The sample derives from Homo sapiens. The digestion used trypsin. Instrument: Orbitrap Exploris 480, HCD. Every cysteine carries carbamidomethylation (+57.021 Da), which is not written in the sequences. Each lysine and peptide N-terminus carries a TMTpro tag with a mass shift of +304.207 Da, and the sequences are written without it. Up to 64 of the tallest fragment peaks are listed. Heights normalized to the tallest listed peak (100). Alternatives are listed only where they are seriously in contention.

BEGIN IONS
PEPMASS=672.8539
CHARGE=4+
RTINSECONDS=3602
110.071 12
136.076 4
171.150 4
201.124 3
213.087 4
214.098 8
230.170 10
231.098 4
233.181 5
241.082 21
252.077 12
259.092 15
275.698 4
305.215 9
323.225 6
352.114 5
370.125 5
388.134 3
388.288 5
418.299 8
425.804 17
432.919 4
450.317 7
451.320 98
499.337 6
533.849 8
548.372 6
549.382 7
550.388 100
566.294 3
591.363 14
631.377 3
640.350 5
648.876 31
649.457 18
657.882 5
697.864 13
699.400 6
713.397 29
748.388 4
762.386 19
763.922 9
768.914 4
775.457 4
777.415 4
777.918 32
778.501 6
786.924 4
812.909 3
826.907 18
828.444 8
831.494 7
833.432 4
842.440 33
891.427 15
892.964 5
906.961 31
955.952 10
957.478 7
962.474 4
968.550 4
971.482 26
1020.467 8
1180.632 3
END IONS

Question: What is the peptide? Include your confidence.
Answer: LKFS[Phospho]DDEEEEEVVK
Confidence: high, 99%

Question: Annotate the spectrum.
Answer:
  231.098 internal EE-CO
  241.082 internal EE-H2O
  259.092 internal EE
  275.698 y(2)++
  305.215 intact tag
  370.125 internal EEE-H2O
  388.134 internal EEE
  418.299 b(1)
  425.804 b(2)++
  451.320 y(1)
  499.337 b(3)++
  533.849 b(4)-H3PO4++
  550.388 y(2)
  591.363 b(5)-H3PO4++
  640.350 b(5)++
  648.876 b(6)-H3PO4++
  649.457 y(3)
  697.864 b(6)++
  713.397 b(7)-H3PO4++
  762.386 b(7)++
  777.918 b(8)-H3PO4++
  778.501 y(4)
  826.907 b(8)++
  842.440 b(9)-H3PO4++
  891.427 b(9)++
  906.961 b(10)-H3PO4++
  955.952 b(10)++
  971.482 b(11)-H3PO4++
  1020.467 b(11)++

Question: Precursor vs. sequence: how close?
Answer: Expected m/z 672.8514; deviation +3.7 ppm.

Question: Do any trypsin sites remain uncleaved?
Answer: 1; cleavage was missed after K2.

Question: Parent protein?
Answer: Protein PRRC2B (PRRC2B, Q5JSZ5), residues 385 to 398.

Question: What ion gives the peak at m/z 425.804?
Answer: m/z 425.804 is assigned as b(2)++, that is, the first 2 residues (LK), charge 2+.